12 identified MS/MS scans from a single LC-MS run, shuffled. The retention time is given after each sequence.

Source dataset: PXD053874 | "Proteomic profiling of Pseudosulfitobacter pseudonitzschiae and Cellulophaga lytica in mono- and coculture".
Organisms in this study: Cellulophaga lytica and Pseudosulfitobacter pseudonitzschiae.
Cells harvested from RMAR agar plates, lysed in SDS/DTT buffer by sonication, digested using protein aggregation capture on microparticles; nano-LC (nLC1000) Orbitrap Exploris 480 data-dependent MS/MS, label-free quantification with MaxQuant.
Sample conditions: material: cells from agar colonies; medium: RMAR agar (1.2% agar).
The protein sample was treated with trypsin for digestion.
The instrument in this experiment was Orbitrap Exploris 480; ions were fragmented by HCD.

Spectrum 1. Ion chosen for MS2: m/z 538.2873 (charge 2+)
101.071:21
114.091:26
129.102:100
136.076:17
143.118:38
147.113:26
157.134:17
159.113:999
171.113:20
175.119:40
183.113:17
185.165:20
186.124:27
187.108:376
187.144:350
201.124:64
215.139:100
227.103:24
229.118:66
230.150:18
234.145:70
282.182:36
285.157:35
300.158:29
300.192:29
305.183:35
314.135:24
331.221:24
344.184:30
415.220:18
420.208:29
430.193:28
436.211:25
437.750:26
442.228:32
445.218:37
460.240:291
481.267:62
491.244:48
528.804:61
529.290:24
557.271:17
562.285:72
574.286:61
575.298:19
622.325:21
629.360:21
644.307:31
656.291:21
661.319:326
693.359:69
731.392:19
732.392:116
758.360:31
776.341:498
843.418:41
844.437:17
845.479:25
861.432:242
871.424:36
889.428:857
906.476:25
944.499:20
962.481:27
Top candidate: TIEAVAADGTK (almost certain)
Matched peaks: 187.144: a(2), 861.432: y(9), 732.392: y(8), 129.102: y(1)-18, 215.139: b(2), 562.285: y(6), 491.244: y(5), 843.418: y(9)-18, 305.183: y(3), 344.184: b(3), 420.208: y(4), 147.113: y(1), 230.150: y(2)-18, 415.220: b(4)
Eluted at 14.0 min

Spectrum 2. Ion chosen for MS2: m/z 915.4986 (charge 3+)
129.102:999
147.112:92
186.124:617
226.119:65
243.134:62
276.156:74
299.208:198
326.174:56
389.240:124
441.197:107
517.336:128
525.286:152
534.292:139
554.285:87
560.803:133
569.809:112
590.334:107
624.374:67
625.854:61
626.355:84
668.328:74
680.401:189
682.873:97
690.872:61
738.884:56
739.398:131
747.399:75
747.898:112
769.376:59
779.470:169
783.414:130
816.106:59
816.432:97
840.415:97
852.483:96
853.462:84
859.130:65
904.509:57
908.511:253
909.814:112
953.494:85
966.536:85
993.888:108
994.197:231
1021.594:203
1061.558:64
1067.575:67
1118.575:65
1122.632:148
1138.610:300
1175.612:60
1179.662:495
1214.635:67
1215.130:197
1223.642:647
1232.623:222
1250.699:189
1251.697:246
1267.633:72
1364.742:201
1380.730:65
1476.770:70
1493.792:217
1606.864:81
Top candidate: IGKPLDDINTAIENAGTLEVYKLEK (almost certain)
Matched peaks: 129.102: y(1)-18, 1223.642: y(22)^2, 186.124: GK internal, 1179.662: y(10), 1138.610: b(11), 908.511: y(7), 1251.697: b(12), 1493.792: y(13), 1021.594: y(8), 1364.742: y(12), 299.208: b(3), 1215.130: y(22)-17^2, 680.401: y(5), 1250.699: y(11), 779.470: y(6), 525.286: b(10)-18^2, 1122.632: y(9), 534.292: b(10)^2, 560.803: b(11)-18^2, 739.398: b(7), 783.414: b(15)^2, 517.336: y(4), 389.240: y(3), 747.898: b(14)^2, 909.814: precursor-17^3, 569.809: b(11)^2, 441.197: PLDD internal, 590.334: y(10)^2, 682.873: y(12)^2, 852.483: b(8), 147.112: y(1), 554.285: PLDDI internal, 966.536: b(9), 626.355: b(12)^2, 1606.864: y(14), 747.399: y(13)^2, 668.328: PLDDIN internal, 276.156: y(2), 1476.770: b(14)-18, 1214.635: y(22)-18^2, 1067.575: b(10), 624.374: b(6), 1118.575: y(20)^2, 1380.730: b(13), 243.134: IE internal, 690.872: b(13)^2, 625.854: y(11)^2, 326.174: PLD internal, 738.884: b(14)-18^2
Eluted at 39.5 min

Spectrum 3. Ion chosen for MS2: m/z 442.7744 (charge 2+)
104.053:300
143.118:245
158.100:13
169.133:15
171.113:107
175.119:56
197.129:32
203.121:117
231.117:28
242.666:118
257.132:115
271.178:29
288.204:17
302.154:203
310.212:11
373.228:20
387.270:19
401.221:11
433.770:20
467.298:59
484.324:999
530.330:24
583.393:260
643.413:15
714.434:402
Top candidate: GLMVPVIR (almost certain)
Matched peaks: 484.324: y(4), 714.434: y(6), 104.053: imm(M), 583.393: y(5), 143.118: a(2), 302.154: b(3), 242.666: y(4)^2, 203.121: MV-28 internal, 171.113: b(2), 467.298: y(4)-17, 175.119: y(1), 197.129: VP internal, 271.178: y(2)-17, 231.117: MV internal, 373.228: a(4), 433.770: precursor-18^2, 387.270: y(3), 288.204: y(2), 169.133: VP-28 internal, 401.221: b(4), 310.212: PVI internal
Eluted at 31.0 min

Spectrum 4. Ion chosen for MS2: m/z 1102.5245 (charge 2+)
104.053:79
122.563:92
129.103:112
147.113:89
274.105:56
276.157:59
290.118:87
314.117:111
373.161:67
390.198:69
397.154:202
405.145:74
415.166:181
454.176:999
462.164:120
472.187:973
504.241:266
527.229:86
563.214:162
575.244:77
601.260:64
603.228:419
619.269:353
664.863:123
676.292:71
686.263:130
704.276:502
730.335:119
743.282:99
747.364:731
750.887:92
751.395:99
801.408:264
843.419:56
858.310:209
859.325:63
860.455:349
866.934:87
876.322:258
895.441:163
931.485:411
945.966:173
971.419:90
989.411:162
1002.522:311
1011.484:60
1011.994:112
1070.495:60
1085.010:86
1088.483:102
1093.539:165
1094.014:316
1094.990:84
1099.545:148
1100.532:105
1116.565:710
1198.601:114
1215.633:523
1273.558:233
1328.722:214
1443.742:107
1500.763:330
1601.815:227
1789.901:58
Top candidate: [-17.0265]-QAMTGMTGDIVNAAIKDNNEK (almost certain)
Matched peaks: 454.176: b(5)-18, 472.187: b(5), 747.364: y(6), 1116.565: y(10), 1215.633: y(11), 704.276: b(7), 603.228: b(6), 931.485: y(8), 619.269: y(5), 860.455: y(7), 1500.763: y(14), 1094.014: precursor-17^2, 1002.522: y(9), 504.241: y(4), 801.408: y(15)^2, 876.322: b(9), 1273.558: b(13), 1601.815: y(15), 1328.722: y(12), 858.310: b(9)-18, 397.154: b(4)-18, 415.166: b(4), 945.966: y(18)^2, 895.441: y(17)^2, 989.411: b(10), 1099.545: y(10)-17, 686.263: b(7)-18, 664.863: y(12)^2, 730.335: y(6)-17, 1198.601: y(11)-17, 129.103: y(1)-18, 1011.994: y(19)^2 isotope, 314.117: b(3), 1443.742: y(13), 1088.483: b(11), 751.395: y(14)^2 isotope, 743.282: b(8)-18, 750.887: y(14)^2, 147.113: y(1), 290.118: MTG internal, 866.934: y(16)^2, 104.053: imm(M), 405.145: MTGD internal, 390.198: y(3), 601.260: y(5)-18, 1011.484: y(19)^2, 276.157: y(2), 274.105: TGD internal, 843.419: y(7)-17
Eluted at 35.1 min

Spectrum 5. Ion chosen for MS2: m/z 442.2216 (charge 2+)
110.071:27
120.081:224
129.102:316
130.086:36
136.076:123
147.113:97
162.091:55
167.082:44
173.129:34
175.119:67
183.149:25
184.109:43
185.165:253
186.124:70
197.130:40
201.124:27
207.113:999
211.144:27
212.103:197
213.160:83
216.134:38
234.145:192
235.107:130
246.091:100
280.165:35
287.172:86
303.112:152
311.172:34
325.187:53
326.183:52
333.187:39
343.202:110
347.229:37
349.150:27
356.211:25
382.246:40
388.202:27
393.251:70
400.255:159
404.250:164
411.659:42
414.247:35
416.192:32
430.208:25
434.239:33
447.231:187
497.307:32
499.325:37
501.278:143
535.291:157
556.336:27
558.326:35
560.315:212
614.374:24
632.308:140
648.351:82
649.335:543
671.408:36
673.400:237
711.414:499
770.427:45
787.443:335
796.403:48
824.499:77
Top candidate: SFNMGISK (almost certain)
Matched peaks: 207.113: a(2), 649.335: y(6), 129.102: y(1)-18, 120.081: imm(F), 234.145: y(2), 404.250: y(4), 535.291: y(5), 303.112: NMG internal, 632.308: y(6)-17, 235.107: b(2), 147.113: y(1), 796.403: y(7), 216.134: y(2)-18, 347.229: y(3), 130.086: y(1)-17, 349.150: b(3)
Probable co-eluting peptide: IVTGKLPISAPAR, charge 3, m/z 441.61; its peaks: 175.119: y(1), 213.160: b(2), 414.247: y(4), 499.325: b(5), 501.278: y(5), 711.414: y(7), 824.499: y(8)
Eluted at 22.2 min

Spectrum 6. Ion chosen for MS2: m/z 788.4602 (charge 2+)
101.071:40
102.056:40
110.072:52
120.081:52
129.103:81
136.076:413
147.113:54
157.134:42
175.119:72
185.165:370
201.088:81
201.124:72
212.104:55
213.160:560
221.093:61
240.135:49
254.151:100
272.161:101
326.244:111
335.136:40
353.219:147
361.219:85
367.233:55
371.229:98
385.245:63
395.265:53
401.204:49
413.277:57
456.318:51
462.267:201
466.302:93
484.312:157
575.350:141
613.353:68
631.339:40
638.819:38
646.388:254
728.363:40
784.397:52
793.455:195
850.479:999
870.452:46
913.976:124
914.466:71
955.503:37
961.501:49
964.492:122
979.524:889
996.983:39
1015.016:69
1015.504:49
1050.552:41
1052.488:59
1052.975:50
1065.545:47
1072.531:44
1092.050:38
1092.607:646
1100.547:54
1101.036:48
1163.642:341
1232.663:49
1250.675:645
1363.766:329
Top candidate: VLLSALEGFAITSVR (almost certain)
Matched peaks: 850.479: y(8), 979.524: y(9), 1092.607: y(10), 1250.675: y(12), 213.160: b(2), 185.165: a(2), 1163.642: y(11), 1363.766: y(13), 646.388: y(6), 462.267: y(4), 793.455: y(7), 484.312: b(5), 575.350: y(5), 326.244: b(3), 272.161: LSA internal, 254.151: LSA-18 internal, 466.302: b(5)-18, 361.219: y(3), 175.119: y(1), 201.124: LS internal, 385.245: LLSA internal, 413.277: b(4), 395.265: b(4)-18, 120.081: imm(F), 456.318: a(5), 1232.663: y(12)-18, 401.204: SALE internal, 961.501: y(9)-18, 102.056: imm(E)
Eluted at 47.7 min

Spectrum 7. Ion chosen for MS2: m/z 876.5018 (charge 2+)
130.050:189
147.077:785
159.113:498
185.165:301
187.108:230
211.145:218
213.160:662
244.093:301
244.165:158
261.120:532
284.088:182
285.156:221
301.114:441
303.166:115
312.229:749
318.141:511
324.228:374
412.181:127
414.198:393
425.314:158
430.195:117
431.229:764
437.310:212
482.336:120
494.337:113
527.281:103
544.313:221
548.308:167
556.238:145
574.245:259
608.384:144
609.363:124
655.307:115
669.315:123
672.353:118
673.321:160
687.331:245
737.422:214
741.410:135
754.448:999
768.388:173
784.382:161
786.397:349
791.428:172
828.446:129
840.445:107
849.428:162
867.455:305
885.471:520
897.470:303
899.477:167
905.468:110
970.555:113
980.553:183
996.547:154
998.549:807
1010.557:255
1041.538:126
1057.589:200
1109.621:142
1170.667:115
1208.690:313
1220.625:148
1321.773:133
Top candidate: VIVIGSGDSGLPLILGNQ (almost certain)
Matched peaks: 754.448: y(7), 998.549: b(11), 147.077: y(1), 431.229: y(4), 312.229: b(3), 213.160: b(2), 261.120: y(2), 885.471: b(10), 318.141: y(3), 301.114: y(3)-17, 414.198: y(4)-17, 324.228: LPL internal, 1208.690: b(13), 867.455: b(10)-18, 185.165: a(2), 244.093: y(2)-17, 285.156: LGN internal, 544.313: y(5), 211.145: LP internal, 737.422: y(7)-17, 437.310: LPLI internal, 130.050: y(1)-17, 980.553: b(11)-18, 425.314: b(4), 608.384: b(7)-18, 741.410: b(8), 1321.773: b(14), 828.446: b(9), 482.336: b(5), 970.555: a(11), 494.337: PLILG internal, 527.281: y(5)-17
Eluted at 47.1 min

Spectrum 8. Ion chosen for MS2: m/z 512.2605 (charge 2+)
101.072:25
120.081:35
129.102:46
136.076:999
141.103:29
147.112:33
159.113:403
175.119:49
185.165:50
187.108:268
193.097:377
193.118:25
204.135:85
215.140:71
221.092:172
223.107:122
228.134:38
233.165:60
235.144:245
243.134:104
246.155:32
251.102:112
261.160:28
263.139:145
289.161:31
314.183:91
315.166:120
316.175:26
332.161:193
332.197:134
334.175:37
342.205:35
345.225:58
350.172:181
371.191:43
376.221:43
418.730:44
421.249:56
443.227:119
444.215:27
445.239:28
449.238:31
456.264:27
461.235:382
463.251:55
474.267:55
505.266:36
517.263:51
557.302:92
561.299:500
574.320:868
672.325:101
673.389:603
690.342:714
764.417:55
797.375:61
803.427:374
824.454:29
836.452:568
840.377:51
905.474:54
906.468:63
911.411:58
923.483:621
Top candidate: GYIESEVAR (almost certain)
Matched peaks: 136.076: imm(Y), 690.342: y(6), 561.299: y(5), 193.097: a(2), 803.427: y(7), 221.092: b(2), 672.325: y(6)-18, 345.225: y(3), 474.267: y(4), 175.119: y(1), 334.175: b(3), 246.155: y(2)
Probable co-eluting peptide: VSYVIEQGK, charge 2, m/z 511.78; its peaks: 147.112: y(1), 187.108: b(2), 204.135: y(2), 350.172: b(3), 449.238: b(4), 461.235: y(4), 574.320: y(5), 673.389: y(6), 836.452: y(7), 923.483: y(8)
Eluted at 18.0 min

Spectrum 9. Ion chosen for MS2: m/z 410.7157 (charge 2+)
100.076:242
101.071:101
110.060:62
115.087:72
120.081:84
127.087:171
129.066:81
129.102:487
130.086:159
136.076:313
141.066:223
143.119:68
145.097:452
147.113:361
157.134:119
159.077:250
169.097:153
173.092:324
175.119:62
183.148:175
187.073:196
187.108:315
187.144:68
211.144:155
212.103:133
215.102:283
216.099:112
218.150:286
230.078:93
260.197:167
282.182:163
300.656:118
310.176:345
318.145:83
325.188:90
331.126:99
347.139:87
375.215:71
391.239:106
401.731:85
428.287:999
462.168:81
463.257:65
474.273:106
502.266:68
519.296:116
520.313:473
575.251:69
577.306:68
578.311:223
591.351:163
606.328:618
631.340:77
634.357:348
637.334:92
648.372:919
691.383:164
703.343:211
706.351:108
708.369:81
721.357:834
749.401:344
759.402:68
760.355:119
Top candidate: VDSGAMLK (almost certain)
Matched peaks: 721.357: y(7), 606.328: y(6), 129.102: y(1)-18, 147.113: y(1), 187.108: a(2), 215.102: b(2), 703.343: y(7)-18, 260.197: y(2), 130.086: y(1)-17, 519.296: y(5), 216.099: SGA internal, 391.239: y(3), 331.126: DSGA internal, 347.139: SGAM internal, 502.266: y(5)-17
Eluted at 13.2 min

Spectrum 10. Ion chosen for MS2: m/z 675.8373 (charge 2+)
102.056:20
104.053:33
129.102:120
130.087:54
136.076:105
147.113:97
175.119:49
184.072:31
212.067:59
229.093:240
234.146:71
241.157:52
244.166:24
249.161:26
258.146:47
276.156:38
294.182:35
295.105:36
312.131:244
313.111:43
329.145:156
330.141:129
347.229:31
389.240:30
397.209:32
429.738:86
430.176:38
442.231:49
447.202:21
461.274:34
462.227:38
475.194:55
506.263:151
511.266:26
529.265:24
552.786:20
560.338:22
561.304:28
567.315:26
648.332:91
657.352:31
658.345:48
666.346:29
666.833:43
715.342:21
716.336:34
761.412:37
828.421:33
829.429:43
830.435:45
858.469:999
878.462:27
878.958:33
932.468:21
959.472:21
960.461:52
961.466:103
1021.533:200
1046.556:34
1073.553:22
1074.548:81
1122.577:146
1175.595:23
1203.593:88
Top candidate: NNTYPLSVSAER (almost certain)
Matched peaks: 858.469: y(8), 312.131: b(3)-18, 229.093: b(2), 1021.533: y(9), 1122.577: y(10), 330.141: b(3), 136.076: imm(Y), 648.332: y(6), 429.738: y(8)^2, 212.067: b(2)-17, 475.194: b(4)-18, 175.119: y(1), 258.146: VSA internal, 666.833: precursor-18^2, 313.111: b(3)-17, 462.227: y(4), 761.412: y(7), 561.304: y(5), 511.266: y(9)^2, 102.056: imm(E), 552.786: y(10)-18^2
Eluted at 22.3 min

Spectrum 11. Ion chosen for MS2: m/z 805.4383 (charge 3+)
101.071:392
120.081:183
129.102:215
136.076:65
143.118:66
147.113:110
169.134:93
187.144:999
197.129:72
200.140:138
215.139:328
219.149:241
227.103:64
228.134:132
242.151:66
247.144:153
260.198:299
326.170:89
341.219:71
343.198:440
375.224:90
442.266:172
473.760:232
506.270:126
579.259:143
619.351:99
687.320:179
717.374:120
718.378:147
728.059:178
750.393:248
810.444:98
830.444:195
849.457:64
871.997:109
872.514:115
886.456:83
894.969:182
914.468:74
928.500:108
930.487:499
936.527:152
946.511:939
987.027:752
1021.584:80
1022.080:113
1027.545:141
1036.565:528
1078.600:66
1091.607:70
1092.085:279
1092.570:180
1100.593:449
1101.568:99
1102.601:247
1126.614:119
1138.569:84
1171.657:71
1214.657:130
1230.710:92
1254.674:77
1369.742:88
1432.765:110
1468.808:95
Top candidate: TLQVLAENLSDKGVPVMLMDLK (almost certain)
Matched peaks: 187.144: a(2), 946.511: y(8), 987.027: y(18)^2, 1036.565: y(19)^2, 930.487: y(17)^2, 1100.593: y(20)^2, 343.198: b(3), 101.071: imm(Q), 215.139: b(2), 260.198: y(2), 1092.085: y(20)-17^2, 750.393: y(6), 1102.601: y(10), 473.760: y(8)^2, 129.102: y(1)-18, 830.444: y(15)^2, 894.969: y(16)^2, 687.320: PVMLMD internal, 442.266: b(4), 200.140: QV-28 internal, 228.134: QV internal, 506.270: y(4), 147.113: y(1), 1432.765: y(13), 928.500: y(8)-18, 619.351: y(5), 1468.808: b(14), 1230.710: y(11), 375.224: y(3), 326.170: b(3)-17, 1369.742: b(13), 886.456: y(16)-17^2, 197.129: b(2)-18, 341.219: LQV internal, 242.151: LQ internal, 849.457: y(7)
Eluted at 45.5 min

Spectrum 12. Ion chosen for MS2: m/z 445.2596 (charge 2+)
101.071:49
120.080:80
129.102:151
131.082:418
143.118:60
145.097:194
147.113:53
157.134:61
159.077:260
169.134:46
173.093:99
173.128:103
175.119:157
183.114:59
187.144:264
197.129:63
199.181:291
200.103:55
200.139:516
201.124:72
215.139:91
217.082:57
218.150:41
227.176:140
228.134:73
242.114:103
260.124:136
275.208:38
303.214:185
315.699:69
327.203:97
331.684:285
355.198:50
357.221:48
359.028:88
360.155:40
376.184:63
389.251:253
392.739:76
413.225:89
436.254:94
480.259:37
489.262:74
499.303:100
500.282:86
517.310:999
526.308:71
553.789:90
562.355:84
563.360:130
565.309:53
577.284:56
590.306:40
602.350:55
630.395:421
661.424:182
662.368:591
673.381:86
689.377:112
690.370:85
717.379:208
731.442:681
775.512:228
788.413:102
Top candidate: SATIQTIR (almost certain)
Matched peaks: 517.310: y(4), 731.442: y(6), 630.395: y(5), 131.082: a(2), 187.144: TI-28 internal, 159.077: b(2), 389.251: y(3), 175.119: y(1), 260.124: b(3), 242.114: b(3)-18, 499.303: y(4)-18, 436.254: precursor-18^2, 215.139: TI internal, 500.282: y(4)-17, 392.739: y(7)-18^2, 315.699: y(5)^2, 197.129: TI-18 internal, 355.198: b(4)-18, 101.071: imm(Q), 357.221: y(6)-18^2
Probable co-eluting peptide: TADLINDK, charge 2, m/z 445.24; its peaks: 147.113: y(1), 173.093: b(2), 376.184: y(3), 602.350: y(5), 717.379: y(6), 788.413: y(7)
Eluted at 14.5 min